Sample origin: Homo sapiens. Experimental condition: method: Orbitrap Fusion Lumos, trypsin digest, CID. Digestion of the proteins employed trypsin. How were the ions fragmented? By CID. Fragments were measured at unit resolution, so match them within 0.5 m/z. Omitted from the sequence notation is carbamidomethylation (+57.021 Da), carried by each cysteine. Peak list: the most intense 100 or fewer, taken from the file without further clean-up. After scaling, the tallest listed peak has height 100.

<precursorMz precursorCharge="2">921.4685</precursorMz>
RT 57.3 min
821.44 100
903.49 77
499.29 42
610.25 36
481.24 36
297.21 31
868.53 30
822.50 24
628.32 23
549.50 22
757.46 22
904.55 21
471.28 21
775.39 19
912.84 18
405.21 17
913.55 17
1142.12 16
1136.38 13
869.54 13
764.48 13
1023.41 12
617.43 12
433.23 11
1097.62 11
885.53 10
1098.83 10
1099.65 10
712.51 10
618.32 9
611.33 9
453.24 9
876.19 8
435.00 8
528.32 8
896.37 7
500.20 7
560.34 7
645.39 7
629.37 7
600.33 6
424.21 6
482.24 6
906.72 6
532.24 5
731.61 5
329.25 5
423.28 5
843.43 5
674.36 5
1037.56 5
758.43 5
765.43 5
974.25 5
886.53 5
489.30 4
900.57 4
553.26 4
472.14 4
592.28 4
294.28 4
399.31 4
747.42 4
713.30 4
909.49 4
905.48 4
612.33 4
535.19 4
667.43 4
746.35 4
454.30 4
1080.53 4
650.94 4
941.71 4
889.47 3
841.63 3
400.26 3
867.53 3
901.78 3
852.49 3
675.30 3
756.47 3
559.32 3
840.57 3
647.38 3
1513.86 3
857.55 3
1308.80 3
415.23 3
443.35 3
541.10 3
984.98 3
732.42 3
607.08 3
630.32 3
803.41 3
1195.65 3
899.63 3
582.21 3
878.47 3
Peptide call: CAVSVLDNDALAQRPGR, fairly confident, 90%
Molecular formula: C75H128N26O26S
Share of listed intensity explained: 17%
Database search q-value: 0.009
Source protein: FRAS1-related extracellular matrix protein 2 (FREM2, Q5SZK8)
Protein positions: 105-121
Taxon: Homo sapiens
Neutral mass: 1840.922 Da
Explained peaks: b5-18 = 499.29, y8 = 868.53, y10^2 = 549.50, b14^2 = 757.46, y8 13C = 869.54, y10 = 1097.62, y8^2 = 435.00, b5-18 13C = 500.20, y3 = 329.25, a5 = 489.30, y6-17 = 667.43, y10-17 = 1080.53, b14 = 1513.86, y11-17 = 1195.65